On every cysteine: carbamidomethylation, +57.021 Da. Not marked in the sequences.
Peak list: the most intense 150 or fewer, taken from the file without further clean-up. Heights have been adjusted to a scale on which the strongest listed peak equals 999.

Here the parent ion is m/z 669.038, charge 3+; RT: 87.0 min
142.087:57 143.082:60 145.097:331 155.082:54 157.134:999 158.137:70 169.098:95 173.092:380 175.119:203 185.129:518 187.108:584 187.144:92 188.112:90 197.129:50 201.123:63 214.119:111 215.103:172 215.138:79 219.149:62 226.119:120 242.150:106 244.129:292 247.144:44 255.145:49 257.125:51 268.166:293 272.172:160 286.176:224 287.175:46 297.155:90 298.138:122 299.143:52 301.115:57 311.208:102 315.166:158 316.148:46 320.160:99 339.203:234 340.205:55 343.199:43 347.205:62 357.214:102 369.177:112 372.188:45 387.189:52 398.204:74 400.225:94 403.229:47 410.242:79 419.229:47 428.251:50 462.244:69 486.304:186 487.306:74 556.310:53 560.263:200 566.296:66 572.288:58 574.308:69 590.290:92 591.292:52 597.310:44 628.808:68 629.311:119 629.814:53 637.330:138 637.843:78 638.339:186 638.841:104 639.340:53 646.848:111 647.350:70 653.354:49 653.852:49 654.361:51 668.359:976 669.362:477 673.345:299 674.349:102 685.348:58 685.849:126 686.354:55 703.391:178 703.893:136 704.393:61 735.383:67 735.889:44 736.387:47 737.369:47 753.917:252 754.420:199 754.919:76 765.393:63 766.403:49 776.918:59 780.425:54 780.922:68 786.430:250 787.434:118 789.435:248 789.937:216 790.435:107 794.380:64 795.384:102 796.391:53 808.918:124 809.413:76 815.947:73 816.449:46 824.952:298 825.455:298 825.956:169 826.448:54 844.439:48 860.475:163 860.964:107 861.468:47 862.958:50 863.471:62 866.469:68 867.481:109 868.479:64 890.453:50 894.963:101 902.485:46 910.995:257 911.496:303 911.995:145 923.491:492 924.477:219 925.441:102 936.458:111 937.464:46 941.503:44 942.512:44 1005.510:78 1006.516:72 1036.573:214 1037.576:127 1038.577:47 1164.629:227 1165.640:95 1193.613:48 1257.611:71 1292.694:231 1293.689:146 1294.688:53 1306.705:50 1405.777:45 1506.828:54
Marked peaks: y1 (175.12), y2 (272.17), y3 (400.23), y4 (560.26), y5 (673.35), y6 (786.43), y7 (923.49), y7 2+ (462.24), y8 (1036.57), y9 (1164.63), y10 (1292.69), y10 2+ (646.85), y11 (1405.78), y11 2+ (703.39), y12 (1506.83), y12 2+ (753.92), y13 2+ (789.44), y14 2+ (824.95), y15 2+ (860.48), y16 2+ (911.00), b2 (185.13), b3 (286.18), b4 (357.21), b5 (428.25), b16 2+ (867.48), y2-NH3 (255.15), y9-NH3 2+ (574.31), y10-NH3 2+ (638.34), y13-H2O 2+ (780.43), y13-NH3 2+ (780.92), y14-H2O 2+ (815.95), y16-NH3 2+ (902.49), b3-H2O (268.17), b4-H2O (339.20), b5-H2O (410.24), a2 (157.13), AA internal (143.08), TA-CO internal (145.10), TA-H2O internal (155.08), TA internal (173.09), IT-CO internal (187.14), IT-H2O internal (197.13), AAA internal (214.12), IT internal (215.14), QP internal (226.12), IQ internal (242.15), TAA internal (244.13), QQ internal (257.13), TAAA internal (315.17), TIQ internal (343.20), a2 13C (158.14), b4-H2O 13C (340.21), y10-NH3 2+ 13C (638.84), y10-NH3 2+ 13C2 (639.34), y10 2+ 13C (647.35), y5 13C (674.35), y11 2+ 13C (703.89), y11 2+ 13C2 (704.39), y12 2+ 13C (754.42), y12 2+ 13C2 (754.92), y6 13C (787.43), y13 2+ 13C (789.94), y13 2+ 13C2 (790.44), y14-H2O 2+ 13C (816.45), y14 2+ 13C (825.46), y14 2+ 13C2 (825.96), y16 2+ 13C (911.50), y16 2+ 13C2 (912.00), y8 13C (1037.58), y8 13C2 (1038.58), y9 13C (1165.64), y10 13C (1293.69), y10 13C2 (1294.69)
Best hit: AITAAATIQQLHLLCQPR 0.99
Modifications: only the fixed ones | Molecular formula: C87H149N27O25S | Monoisotopic mass: 2004.0939 Da | Cleavages seen: 16 of 17 | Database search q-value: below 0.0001 | Organism: Paracoccus denitrificans | Residues the ladder does not order: A1-I2
Likely interfering peptide: KNVVDPVNIVEGFGADTAR (3+), giving y3 (347.21), b5 (556.31), y6 (590.29), y8 (794.38), b8 (866.47)

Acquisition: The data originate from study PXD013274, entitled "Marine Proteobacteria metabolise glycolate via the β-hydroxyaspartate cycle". Taxon: Paracoccus denitrificans PD1222. Sample conditions: strain: PD1222; material: cells; time: mid-exponential phase; extract: SDS lysate, tryptic peptides (SP3). Proteins were subjected to digestion with trypsin. Instrument of acquisition: Q Exactive.